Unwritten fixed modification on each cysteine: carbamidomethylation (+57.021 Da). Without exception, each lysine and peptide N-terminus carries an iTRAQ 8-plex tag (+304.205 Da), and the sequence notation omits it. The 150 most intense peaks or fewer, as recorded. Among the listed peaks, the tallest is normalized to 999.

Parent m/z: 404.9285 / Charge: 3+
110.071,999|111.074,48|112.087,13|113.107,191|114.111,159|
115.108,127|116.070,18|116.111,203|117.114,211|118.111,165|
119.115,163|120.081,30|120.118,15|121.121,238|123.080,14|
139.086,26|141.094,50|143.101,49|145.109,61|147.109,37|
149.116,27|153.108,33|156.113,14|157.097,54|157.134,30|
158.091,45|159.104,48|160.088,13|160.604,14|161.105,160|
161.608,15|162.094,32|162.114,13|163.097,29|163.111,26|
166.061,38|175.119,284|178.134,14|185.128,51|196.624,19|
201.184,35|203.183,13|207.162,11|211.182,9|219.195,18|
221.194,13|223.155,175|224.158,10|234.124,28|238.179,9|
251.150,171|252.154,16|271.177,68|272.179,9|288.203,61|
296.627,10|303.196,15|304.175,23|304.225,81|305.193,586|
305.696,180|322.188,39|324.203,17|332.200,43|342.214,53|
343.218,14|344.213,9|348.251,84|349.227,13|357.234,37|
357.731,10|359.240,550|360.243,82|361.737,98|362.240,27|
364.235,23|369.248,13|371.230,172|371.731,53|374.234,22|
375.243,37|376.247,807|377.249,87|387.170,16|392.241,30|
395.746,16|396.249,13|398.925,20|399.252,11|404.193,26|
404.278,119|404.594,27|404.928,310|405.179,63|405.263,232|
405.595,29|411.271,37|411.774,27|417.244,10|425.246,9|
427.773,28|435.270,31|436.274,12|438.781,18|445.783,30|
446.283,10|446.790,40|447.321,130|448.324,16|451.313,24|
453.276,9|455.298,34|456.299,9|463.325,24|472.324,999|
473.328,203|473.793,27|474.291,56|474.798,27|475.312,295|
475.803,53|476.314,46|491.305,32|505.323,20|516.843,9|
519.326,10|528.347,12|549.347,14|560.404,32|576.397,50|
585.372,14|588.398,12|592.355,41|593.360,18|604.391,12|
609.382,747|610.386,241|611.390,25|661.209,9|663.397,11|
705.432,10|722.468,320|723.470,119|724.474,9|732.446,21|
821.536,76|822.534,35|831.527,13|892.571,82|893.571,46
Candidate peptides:
1. SLVHLALR, probability 0.75
Fragment annotation: 110.071 imm. H; 111.074 imm. H isotope; 112.087 imm. R-NH3; 113.107 tag reporter; 114.111 tag reporter; 115.108 tag reporter; 116.111 tag reporter; 117.114 tag reporter; 118.111 tag reporter; 119.115 tag reporter; 120.118 tag reporter; 121.121 tag reporter; 157.134 internal LA-CO; 158.091 y1-NH3; 175.119 y1; 185.128 internal LA; 223.155 internal HL-CO; 224.158 internal HL-CO isotope; 251.150 internal HL; 252.154 internal HL isotope; 271.177 y2-NH3; 272.179 y2-NH3 isotope; 288.203 y2; 305.193 y5^2; 305.696 y5^2 isotope; 322.188 internal HLA; 342.214 y3-NH3; 343.218 y3-NH3 isotope; 359.240 y3; 360.243 y3 isotope; 371.230 b4^2; 371.731 b4^2 isotope; 392.241 b1; 398.925 p-H2O^3; 399.252 p-NH3^3; 404.928 p^3; 405.263 p^3 isotope; 405.595 p^3 2nd isotope; 411.271 y7^2; 411.774 y7^2 isotope; 427.773 b5^2; 435.270 internal HLAL; 436.274 internal HLAL isotope; 455.298 y4-NH3; 456.299 y4-NH3 isotope; 472.324 y4; 473.328 y4 isotope; 505.323 b2; 576.397 a3; 592.355 y5-NH3; 593.360 y5-NH3 isotope; 604.391 b3; 609.382 y5; 610.386 y5 isotope; 611.390 y5 2nd isotope; 821.536 y7; 822.534 y7 isotope

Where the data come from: Sample source (organism): Phaeodactylum tricornutum. Recorded for this sample: material: cells. Digested with trypsin. Instrument | LTQ Orbitrap Velos.